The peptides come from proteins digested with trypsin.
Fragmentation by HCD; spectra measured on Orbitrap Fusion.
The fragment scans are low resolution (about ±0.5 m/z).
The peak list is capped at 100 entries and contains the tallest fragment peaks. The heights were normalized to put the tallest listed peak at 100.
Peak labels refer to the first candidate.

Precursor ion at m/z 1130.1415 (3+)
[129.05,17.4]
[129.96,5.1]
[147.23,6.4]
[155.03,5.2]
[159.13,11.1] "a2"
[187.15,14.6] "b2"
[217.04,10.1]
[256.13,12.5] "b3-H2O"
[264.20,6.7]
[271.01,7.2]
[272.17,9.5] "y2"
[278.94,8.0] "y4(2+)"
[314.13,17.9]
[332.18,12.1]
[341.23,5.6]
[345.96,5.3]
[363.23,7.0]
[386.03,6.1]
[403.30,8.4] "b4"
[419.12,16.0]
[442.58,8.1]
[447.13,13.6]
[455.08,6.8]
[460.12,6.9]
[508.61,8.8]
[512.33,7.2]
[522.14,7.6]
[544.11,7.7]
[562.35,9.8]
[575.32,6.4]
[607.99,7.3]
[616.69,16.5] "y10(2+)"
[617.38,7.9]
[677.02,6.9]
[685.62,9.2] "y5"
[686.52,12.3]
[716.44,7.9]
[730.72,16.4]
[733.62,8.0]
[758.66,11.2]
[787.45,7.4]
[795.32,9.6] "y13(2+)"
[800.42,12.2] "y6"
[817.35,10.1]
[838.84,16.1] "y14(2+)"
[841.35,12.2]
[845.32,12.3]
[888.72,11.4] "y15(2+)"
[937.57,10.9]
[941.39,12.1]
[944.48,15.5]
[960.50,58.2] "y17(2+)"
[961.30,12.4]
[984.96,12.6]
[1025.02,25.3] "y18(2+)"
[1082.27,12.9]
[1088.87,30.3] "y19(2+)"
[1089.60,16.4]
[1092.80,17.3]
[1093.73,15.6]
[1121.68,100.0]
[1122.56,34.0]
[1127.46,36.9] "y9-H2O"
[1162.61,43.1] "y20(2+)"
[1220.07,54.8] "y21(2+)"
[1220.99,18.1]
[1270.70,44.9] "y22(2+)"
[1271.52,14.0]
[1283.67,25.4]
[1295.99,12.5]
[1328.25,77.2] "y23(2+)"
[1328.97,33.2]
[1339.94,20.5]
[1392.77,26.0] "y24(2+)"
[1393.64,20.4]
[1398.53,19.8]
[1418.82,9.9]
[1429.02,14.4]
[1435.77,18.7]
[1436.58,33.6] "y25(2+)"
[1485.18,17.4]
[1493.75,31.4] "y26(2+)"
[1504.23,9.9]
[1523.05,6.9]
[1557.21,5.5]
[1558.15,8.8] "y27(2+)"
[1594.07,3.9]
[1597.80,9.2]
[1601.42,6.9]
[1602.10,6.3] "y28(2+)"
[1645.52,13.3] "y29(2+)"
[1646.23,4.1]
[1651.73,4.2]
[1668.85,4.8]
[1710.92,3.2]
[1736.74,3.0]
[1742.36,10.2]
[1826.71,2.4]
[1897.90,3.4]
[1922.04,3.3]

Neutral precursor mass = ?
3387.403 Da, found by subtracting 1.00728 from the m/z and multiplying the difference by 3.

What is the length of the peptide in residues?
30 amino acid residues.

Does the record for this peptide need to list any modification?
No, there is none to report.

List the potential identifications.
VSSEDSEDTDFQESGVSEEVSESEDEQRPR
Assignment confidence: high
Other possibilities: nothing close

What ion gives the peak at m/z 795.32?
Assignment for m/z 795.32: y13(2+), i.e. the last 13 residues (EEVSESEDEQRPR), charge 2+.

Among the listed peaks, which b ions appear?
b2 and b4.

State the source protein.
Transcriptional regulator ATRX (Atrx, Q61687), residues 1361 to 1390.

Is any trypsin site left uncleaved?
Count: 0.